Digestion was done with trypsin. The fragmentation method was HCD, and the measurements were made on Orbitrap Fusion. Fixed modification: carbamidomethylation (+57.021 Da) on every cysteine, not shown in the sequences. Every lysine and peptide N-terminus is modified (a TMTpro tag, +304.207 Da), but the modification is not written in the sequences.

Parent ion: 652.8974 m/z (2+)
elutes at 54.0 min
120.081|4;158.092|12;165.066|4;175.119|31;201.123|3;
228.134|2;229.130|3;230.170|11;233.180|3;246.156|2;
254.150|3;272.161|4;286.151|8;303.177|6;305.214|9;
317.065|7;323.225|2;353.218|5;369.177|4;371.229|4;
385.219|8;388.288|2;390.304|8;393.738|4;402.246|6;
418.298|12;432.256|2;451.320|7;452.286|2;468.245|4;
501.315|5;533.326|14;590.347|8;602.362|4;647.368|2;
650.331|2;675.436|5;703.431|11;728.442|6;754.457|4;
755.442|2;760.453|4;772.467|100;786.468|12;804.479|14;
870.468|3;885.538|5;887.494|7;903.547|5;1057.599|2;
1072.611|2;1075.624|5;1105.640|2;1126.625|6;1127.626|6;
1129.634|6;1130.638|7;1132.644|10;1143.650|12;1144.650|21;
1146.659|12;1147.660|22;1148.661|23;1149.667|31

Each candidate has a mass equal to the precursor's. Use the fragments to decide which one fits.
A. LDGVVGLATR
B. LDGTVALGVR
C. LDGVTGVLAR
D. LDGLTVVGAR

Option D.

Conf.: very strong, 99%
Identified fragments:
158.09	y1-NH3
175.12	y1
201.12	int(TV)
228.13	int(VGA)
229.13	y2-NH3
246.16	y2
254.15	int(GLT-H2O)
272.16	int(GLT)
286.15	y3-NH3
303.18	y3
305.21	tag ion
371.23	int(GLTV)
385.22	y4-NH3
390.30	a1
402.25	y4
418.30	b1
501.32	y5
533.33	b2
590.35	b3
602.36	y6
675.44	a4
703.43	b4
754.46	y8-H2O
755.44	y8-NH3
772.47	y8
786.47	b5-H2O
804.48	b5
870.47	y9-NH3
885.54	b6-H2O
887.49	y9
903.55	b6